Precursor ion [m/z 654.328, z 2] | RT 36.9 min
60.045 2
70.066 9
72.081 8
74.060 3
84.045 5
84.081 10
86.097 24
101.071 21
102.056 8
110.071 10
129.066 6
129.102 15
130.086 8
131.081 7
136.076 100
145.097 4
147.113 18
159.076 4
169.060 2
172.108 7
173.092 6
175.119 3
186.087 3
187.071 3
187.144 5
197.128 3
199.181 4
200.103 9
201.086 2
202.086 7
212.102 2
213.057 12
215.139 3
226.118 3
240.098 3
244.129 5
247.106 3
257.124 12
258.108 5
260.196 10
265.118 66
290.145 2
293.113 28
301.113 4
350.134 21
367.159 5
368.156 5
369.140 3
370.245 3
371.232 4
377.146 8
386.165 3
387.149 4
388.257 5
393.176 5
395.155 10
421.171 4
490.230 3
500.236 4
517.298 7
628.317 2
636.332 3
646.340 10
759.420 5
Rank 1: YEGAQIEEQIK
ID confidence: 99%
Elemental formula: C57H90N14O21; Calculated monoisotopic mass: 1306.6405 Da; Explained intensity: 75%; From protein: Glycerol-3-phosphate dehydrogenase [NAD(P)+] (gpsA, A0ABM9MQ14); Observed mass: 1306.641 Da; Residues the ladder does not order: Y1-E2
Peak labels: immonium E-H2O (84.045), immonium K-NH3 (84.081), immonium L/I (86.097), immonium Q (101.071), immonium E (102.056), int. GA (129.066), y1-H2O (129.102), y1-NH3 (130.086), immonium Y (136.076), y1 (147.113), int. EG-CO (159.076), int. EG-H2O (169.060), int. AQ-CO (172.108), int. EG (187.071), int. AQ (200.103), int. EQ-H2O (240.098), int. GAQ (257.124), int. EQ (258.108), y2 (260.196), a2 (265.118), b2 (293.113), b3 (350.134), int. EEQ-H2O (369.140), y3-H2O (370.245), y3-NH3 (371.232), int. EGAQ (386.165), int. EEQ (387.149), y3 (388.257), a4 (393.176), b4 (421.171), int. QIEE (500.236), y4 (517.298), y5 (646.340), y6 (759.420)

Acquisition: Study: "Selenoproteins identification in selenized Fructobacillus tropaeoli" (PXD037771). This sample is of Fructobacillus tropaeoli origin. Experimental condition: strain: CRL 2034; material: cell-free extract; medium: MRSf; time: 24 h growth; extract: size-exclusion chromatography selenium peak fraction, trypsin digest. Digested with trypsin. Spectra were acquired by HCD fragmentation; the instrument was Q Exactive HF.